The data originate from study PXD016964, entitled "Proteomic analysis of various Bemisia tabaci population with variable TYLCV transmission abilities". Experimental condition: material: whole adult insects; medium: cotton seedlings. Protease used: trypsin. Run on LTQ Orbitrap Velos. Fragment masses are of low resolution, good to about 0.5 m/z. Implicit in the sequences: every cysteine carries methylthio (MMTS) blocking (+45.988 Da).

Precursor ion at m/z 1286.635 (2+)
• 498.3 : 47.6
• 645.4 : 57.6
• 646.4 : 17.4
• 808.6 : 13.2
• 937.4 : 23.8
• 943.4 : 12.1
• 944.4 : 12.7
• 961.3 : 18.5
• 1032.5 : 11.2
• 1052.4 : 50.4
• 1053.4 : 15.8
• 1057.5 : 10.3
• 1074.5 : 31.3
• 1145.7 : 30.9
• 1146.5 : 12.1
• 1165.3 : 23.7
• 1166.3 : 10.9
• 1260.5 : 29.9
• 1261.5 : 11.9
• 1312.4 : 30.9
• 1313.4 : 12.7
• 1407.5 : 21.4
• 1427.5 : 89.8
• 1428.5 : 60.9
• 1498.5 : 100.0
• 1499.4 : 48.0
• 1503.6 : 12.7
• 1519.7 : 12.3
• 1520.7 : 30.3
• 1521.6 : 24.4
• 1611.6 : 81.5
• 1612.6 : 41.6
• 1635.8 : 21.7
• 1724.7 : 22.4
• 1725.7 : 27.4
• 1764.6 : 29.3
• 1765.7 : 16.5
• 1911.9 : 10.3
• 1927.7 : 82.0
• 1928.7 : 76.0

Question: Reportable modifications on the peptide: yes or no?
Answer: No, nothing to report.

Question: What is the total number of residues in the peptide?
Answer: Residue count: 22.

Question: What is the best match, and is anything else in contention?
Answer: GANLYESLILADFLDEYFPEPR
Confidence in the match: 99%

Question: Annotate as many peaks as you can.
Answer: 498.3: y4, 645.4: y5, 646.4: y5 iso1, 937.4: y7, 943.4: b9-H2O, 944.4: b9-NH3, 961.3: b9, 1052.4: y8, 1053.4: y8 iso1, 1057.5: b10-NH3, 1074.5: b10, 1145.7: b11, 1146.5: b11 iso1, 1165.3: y9, 1166.3: y9 iso1, 1260.5: b12, 1261.5: b12 iso1, 1312.4: y10, 1313.4: y10 iso1, 1407.5: b13, 1427.5: y11, 1428.5: y11 iso1, 1498.5: y12, 1499.4: y12 iso1, 1503.6: b14-NH3, 1520.7: b14, 1521.6: b14 iso1, 1611.6: y13, 1612.6: y13 iso1, 1635.8: b15, 1724.7: y14, 1725.7: y14 iso1, 1764.6: b16, 1765.7: b16 iso1, 1927.7: b17, 1928.7: b17 iso1